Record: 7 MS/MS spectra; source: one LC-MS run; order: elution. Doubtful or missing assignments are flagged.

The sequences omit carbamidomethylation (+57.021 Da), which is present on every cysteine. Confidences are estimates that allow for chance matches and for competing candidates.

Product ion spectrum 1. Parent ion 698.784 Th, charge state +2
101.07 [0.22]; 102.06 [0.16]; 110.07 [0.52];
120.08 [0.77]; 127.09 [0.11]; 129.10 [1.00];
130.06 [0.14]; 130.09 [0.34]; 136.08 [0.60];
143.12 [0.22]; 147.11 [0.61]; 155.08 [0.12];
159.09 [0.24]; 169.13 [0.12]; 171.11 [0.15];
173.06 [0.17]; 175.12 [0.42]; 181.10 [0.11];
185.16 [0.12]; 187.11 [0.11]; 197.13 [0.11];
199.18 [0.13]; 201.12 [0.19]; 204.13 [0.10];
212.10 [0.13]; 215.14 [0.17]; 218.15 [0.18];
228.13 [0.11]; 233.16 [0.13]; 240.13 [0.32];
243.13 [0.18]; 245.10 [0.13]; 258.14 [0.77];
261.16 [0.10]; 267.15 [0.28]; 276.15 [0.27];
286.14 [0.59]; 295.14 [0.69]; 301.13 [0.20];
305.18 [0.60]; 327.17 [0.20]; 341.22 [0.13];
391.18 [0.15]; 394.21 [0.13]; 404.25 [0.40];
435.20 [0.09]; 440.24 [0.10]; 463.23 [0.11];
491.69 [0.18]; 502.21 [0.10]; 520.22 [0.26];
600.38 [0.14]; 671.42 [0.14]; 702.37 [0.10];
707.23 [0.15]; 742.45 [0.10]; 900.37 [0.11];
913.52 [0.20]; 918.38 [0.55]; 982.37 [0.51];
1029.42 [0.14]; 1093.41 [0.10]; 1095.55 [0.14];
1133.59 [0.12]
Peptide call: DGIEPM(ox)W(diox)EDEK [strong]
Explained intensity: 35% | Protein match: Eukaryotic translation initiation factor 4E (EIF4E, P06730) | Position in protein: 96-106
Assignments: {"immonium E": 102.06, "y1-H2O+": 129.10, "y1-NH3+": 130.09, "y1+": 147.11, "immonium W": 159.09, "b2+": 173.06, "a3+": 258.14, "y2+": 276.15, "b3+": 286.14, "y3+": 391.18, "y7++": 491.69, "y4-H2O+": 502.21, "y4+": 520.22, "internal-PM(ox)W(diox)ED": 707.23, "y7-CH4SO+": 918.38, "y8-H2O+": 1093.41}

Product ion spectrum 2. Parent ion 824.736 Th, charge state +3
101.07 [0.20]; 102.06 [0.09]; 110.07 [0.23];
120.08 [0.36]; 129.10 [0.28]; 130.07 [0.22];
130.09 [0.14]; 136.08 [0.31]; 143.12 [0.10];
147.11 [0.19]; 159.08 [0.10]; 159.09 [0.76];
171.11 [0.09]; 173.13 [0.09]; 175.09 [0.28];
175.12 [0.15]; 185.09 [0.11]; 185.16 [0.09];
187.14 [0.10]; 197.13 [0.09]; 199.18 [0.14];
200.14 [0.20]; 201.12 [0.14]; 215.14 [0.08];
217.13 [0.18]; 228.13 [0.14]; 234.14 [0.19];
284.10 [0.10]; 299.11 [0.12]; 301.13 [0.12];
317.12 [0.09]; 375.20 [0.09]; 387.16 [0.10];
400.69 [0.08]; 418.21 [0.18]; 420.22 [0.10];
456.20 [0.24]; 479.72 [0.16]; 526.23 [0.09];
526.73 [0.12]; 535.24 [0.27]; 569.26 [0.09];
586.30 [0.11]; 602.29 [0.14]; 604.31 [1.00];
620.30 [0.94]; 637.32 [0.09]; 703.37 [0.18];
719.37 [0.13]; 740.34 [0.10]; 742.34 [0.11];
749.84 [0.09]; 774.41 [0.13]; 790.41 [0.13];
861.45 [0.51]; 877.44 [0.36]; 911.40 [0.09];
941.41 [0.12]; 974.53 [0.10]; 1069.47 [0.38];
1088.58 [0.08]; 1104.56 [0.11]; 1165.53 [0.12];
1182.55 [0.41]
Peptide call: no reliable match

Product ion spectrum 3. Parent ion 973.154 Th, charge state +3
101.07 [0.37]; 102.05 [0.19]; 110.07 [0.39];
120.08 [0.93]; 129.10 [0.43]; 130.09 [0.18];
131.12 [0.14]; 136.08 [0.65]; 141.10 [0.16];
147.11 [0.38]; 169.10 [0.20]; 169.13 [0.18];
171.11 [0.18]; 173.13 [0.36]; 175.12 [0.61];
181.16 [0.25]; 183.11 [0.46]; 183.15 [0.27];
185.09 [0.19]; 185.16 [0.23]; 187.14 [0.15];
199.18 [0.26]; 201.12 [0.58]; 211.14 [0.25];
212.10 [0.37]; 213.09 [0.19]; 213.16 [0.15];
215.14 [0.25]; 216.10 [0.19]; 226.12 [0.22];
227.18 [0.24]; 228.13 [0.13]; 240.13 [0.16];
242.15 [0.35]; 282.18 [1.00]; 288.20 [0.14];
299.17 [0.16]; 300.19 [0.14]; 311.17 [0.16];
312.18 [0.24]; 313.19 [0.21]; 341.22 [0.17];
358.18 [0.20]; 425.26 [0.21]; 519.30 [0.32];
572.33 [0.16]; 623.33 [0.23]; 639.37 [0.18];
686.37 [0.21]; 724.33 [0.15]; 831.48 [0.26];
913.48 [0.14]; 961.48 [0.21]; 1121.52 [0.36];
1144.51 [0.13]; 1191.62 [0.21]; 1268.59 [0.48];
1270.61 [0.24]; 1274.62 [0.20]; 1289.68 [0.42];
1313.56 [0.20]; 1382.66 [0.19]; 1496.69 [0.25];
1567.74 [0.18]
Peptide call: VTVLQASSISAEYADIFCQFNFIHR isolated at M+1 [strong]
Explained intensity: 52% | Protein match: Kinesin-like protein KIF1A (KIF1A, Q12756) | Position in protein: 1004-1028
Assignments: {"immonium Q": 101.07, "immonium E": 102.05, "immonium H": 110.07, "immonium F": 120.08, "immonium Y": 136.08, "a2+": 173.13, "y1+": 175.12, "b2-H2O+": 183.11, "internal-VL-CO": 185.16, "b2+": 201.12, "internal-VL": 213.16, "internal-LQ": 242.15, "b3-H2O+": 282.18, "b3+": 300.19, "y2+": 312.18, "internal-LQA": 313.19, "internal-VLQ": 341.22, "y3+": 425.26, "y4+": 572.33, "y5+": 686.37, "y7+": 961.48, "y8+": 1121.52, "y19-NH3++": 1144.51, "y9+": 1268.59, "y11+": 1496.69, "y12+": 1567.74}

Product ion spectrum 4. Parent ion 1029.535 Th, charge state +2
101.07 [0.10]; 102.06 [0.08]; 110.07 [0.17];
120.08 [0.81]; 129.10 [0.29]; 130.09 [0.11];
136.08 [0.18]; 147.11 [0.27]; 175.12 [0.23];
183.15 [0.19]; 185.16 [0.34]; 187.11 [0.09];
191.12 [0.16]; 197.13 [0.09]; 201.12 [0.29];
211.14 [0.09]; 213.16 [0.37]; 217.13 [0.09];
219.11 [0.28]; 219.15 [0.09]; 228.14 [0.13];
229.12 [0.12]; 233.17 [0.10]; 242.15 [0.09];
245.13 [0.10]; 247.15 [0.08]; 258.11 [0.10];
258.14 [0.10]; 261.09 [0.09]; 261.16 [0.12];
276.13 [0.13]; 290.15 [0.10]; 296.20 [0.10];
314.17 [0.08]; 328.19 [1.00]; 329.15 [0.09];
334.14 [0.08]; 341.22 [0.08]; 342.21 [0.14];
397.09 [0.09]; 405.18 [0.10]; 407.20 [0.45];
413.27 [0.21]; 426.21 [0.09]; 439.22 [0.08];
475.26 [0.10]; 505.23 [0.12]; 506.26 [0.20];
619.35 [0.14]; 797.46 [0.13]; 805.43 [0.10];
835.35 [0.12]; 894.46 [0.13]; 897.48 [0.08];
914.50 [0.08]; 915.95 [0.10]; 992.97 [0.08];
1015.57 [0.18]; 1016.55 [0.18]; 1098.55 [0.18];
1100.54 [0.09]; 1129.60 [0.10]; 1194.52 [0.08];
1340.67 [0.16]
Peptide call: VLDIFENQGFFQLVMEK isolated at M+1 [very strong]
Explained intensity: 53% | Protein match: PAS domain-containing serine/threonine-protein kinase (PASK, Q96RG2) | Position in protein: 1067-1083
Assignments: {"immonium Q": 101.07, "immonium E": 102.06, "immonium F": 120.08, "y1-H2O+": 129.10, "y1-NH3+": 130.09, "y1+": 147.11, "a2+": 185.16, "internal-LD-CO": 201.12, "b2+": 213.16, "internal-LD": 229.12, "internal-IF-CO": 233.17, "internal-QL": 242.15, "y2-H2O+": 258.14, "internal-ME": 261.09, "internal-IF": 261.16, "b3+": 328.19, "internal-QLV": 341.22, "y3+": 407.20, "y4+": 506.26, "y5+": 619.35, "y7+": 894.46, "y9+": 1098.55, "y11+": 1340.67}

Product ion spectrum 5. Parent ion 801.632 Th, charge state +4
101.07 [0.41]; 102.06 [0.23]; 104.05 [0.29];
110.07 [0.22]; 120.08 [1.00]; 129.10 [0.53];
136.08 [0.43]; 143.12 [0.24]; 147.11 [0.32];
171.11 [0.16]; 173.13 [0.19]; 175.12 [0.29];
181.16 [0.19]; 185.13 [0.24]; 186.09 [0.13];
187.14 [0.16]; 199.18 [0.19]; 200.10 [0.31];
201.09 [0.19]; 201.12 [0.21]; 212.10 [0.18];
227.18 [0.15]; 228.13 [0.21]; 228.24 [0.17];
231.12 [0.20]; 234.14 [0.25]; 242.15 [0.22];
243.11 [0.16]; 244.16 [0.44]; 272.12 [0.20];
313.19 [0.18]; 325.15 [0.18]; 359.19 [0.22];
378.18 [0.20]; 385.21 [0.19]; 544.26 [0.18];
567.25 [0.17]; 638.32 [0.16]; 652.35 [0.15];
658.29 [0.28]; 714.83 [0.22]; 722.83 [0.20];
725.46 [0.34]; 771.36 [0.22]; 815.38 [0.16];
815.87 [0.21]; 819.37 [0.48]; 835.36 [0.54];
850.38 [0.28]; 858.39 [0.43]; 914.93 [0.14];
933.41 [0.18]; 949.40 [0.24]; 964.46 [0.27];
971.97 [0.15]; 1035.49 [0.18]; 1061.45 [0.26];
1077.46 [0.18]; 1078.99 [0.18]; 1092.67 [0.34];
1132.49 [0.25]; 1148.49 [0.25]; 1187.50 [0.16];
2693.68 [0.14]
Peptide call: KHSADVMSEM(ox)AQIAEALLQAGANPNMQDSK isolated at M+2 [weak]; alternatively KHSADVM(ox)SEMAQIAEALLQAGANPNMQDSK isolated at M+2 [very weak]; alternatively KHSADVMSEMAQIAEALLQAGANPNM(ox)QDSK isolated at M+2 [very weak]
Positional isomers that this scan does not fully resolve.
Protein match: Rabankyrin-5 (ANKFY1, Q9P2R3) | Position in protein: 337-366
Assignments for the first candidate: {"immonium Q": 101.07, "immonium E": 102.06, "immonium M": 104.05, "immonium H": 110.07, "y1-H2O+": 129.10, "y1+": 147.11, "internal-AGA": 200.10, "y2+": 234.14, "internal-GAN": 243.11, "internal-AEA": 272.12, "internal-AQI": 313.19, "internal-IAEA": 385.21, "b6+": 638.32, "b13++": 722.83, "y7+": 819.37, "b16++": 858.39, "b17++": 914.93, "y8+": 933.41, "b19++": 1035.49, "y10+": 1061.45}

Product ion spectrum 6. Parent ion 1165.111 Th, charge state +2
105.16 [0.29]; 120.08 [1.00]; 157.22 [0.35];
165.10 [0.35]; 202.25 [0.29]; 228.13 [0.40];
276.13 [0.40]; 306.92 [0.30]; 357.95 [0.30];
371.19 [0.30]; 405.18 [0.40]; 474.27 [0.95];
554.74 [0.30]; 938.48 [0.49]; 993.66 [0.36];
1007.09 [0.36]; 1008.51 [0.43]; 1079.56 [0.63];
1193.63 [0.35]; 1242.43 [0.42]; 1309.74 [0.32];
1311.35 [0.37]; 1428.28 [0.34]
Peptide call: FQELEDLFLLAAGTGFTPMVK isolated at M+2 [strong]
Explained intensity: 42% | Protein match: Cytochrome b5 reductase 4 (CYB5R4, Q7L1T6) | Position in protein: 387-407
Assignments: {"immonium F": 120.08, "b2+": 276.13, "internal-QEL": 371.19, "b3+": 405.18, "y4+": 474.27, "y10+": 1008.51, "y11+": 1079.56}

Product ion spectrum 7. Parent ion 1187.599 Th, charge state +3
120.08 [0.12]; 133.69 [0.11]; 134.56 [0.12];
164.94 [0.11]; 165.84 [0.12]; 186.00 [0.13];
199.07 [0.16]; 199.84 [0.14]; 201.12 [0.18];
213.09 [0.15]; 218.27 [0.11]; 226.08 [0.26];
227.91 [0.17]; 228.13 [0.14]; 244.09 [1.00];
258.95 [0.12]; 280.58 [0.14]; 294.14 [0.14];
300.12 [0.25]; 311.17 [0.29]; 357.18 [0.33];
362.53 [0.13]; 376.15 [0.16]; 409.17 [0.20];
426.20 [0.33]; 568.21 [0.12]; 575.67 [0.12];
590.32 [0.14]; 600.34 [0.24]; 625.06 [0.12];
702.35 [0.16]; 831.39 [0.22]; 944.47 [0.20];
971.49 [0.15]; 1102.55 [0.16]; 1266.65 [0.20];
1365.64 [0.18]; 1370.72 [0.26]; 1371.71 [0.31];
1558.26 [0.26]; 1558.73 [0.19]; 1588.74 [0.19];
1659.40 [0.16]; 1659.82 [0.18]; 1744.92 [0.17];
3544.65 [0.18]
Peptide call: ENISPDYPLTLLEGLTTISHFCLLEQANQNK isolated at M+2 [strong]
Explained intensity: 41% | Protein match: Protein DOP1B (DOP1B, Q9Y3R5) | Position in protein: 1572-1602
Assignments: {"immonium F": 120.08, "b2-H2O+": 226.08, "b2+": 244.09, "internal-SPD": 300.12, "b3+": 357.18, "internal-PDY": 376.15, "b4-H2O+": 426.20, "y6+": 702.35, "y7+": 831.39, "y8+": 944.47, "y24++": 1370.72, "y27++": 1558.26, "y13+": 1588.74}

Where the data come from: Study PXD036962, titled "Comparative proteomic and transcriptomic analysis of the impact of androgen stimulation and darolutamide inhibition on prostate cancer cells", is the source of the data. Sample origin: Homo sapiens. Androgen-sensitive VCaP prostate cancer cells were stimulated with the synthetic androgen R1881 and treated with the AR antagonist darolutamide, and profiled by label-free proteomics at two time points. The study compares protein responses with transcript responses to androgen stimulation and AR inhibition. VCaP cells lysed in 5% SDS, trypsin digestion (S-trap), high-pH reverse phase fractionation into 6 fractions, 2 h nanoLC-MS/MS on Q Exactive Plus, label-free quantification with MaxQuant. Sample conditions: strain: VCaP; material: prostate cancer cell line. Digested with trypsin. MS instrument: Q Exactive Plus | fragmentation: HCD.